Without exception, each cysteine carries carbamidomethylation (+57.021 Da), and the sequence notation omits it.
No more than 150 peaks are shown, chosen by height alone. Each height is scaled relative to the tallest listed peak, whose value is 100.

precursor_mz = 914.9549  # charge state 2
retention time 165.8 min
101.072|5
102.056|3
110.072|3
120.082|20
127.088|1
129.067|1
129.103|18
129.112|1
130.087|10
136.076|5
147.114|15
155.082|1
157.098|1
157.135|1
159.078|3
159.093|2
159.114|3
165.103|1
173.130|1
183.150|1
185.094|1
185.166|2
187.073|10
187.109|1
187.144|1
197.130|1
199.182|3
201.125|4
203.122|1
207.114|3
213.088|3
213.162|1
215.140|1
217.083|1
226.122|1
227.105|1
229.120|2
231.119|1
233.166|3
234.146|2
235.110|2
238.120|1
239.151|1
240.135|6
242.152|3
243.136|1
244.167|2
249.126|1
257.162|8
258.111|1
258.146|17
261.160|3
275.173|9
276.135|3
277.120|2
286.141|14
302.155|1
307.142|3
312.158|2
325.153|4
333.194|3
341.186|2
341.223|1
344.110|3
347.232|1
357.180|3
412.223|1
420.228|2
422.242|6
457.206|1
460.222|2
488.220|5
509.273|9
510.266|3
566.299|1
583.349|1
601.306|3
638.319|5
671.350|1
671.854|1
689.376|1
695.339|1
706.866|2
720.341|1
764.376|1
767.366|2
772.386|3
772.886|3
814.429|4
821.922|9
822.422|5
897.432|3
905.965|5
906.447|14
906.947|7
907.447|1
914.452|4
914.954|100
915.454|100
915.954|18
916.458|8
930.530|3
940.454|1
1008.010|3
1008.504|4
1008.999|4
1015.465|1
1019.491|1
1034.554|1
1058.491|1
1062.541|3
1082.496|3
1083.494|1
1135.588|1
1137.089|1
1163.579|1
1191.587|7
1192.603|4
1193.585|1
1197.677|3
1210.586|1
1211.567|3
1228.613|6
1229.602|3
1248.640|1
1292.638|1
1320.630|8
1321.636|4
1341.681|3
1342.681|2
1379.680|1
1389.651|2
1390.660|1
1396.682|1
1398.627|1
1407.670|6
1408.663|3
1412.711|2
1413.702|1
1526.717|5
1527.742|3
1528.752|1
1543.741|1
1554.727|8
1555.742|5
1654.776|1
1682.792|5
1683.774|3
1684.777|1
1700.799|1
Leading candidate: GEVMAIGRTFEESFQK [99%]
Modifications: none | Calculated monoisotopic mass: 1827.8825 Da | Error: +6.9 ppm | Bond coverage: 12 of 15 | From protein: Carbamoyl-phosphate synthase [ammonia], mitochondrial (CPS1, P31327) | Protein positions: 796-811 | Stretches of unproven order: G1-E2, G7-R8, T9-F10
Assignments: {"101.072": "imm. Q", "102.056": "imm. E", "120.082": "imm. F", "129.103": "y1-H2O", "130.087": "y1-NH3", "147.114": "y1", "159.078": "a2", "187.073": "b2", "201.125": "int. EV-CO", "203.122": "int. VM-CO", "207.114": "int. SF-CO", "217.083": "int. ES", "229.120": "int. EV", "231.119": "int. VM", "235.110": "int. SF", "242.152": "int. AIG", "249.126": "int. TF", "257.162": "y2-H2O", "258.146": "a3", "275.173": "y2", "276.135": "int. FQ", "277.120": "int. FE", "286.141": "b3", "302.155": "int. VMA", "422.242": "y3", "460.222": "a5", "488.220": "b5", "509.273": "y4", "601.306": "b6", "638.319": "y5", "671.350": "y11^2+", "671.854": "y11^2+ M+1", "695.339": "b13-H2O^2+", "706.866": "y12^2+", "767.366": "y6", "772.386": "y13^2+", "772.886": "y13^2+ M+1", "814.429": "b8", "821.922": "y14^2+", "822.422": "y14^2+ M+1", "906.447": "parent-NH3^2+", "906.947": "parent-NH3^2+ M+1", "907.447": "parent-NH3^2+ M+2", "914.954": "parent^2+", "915.454": "parent^2+ M+1", "915.954": "parent^2+ M+2", "916.458": "parent^2+ M+3", "1034.554": "a10", "1062.541": "b10", "1191.587": "b11", "1210.586": "y10-H2O", "1211.567": "y10-NH3", "1228.613": "y10", "1292.638": "a12", "1320.630": "b12", "1321.636": "b12 M+1", "1341.681": "y11", "1342.681": "y11 M+1", "1389.651": "b13-H2O", "1390.660": "b13-H2O M+1", "1407.670": "b13", "1408.663": "b13 M+1", "1412.711": "y12", "1554.727": "b14", "1555.742": "b14 M+1", "1682.792": "b15"}

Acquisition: Sampled organism(s): Homo sapiens. Sample details: method: Q Exactive, LC-MS/MS. The data were collected using HCD fragmentation.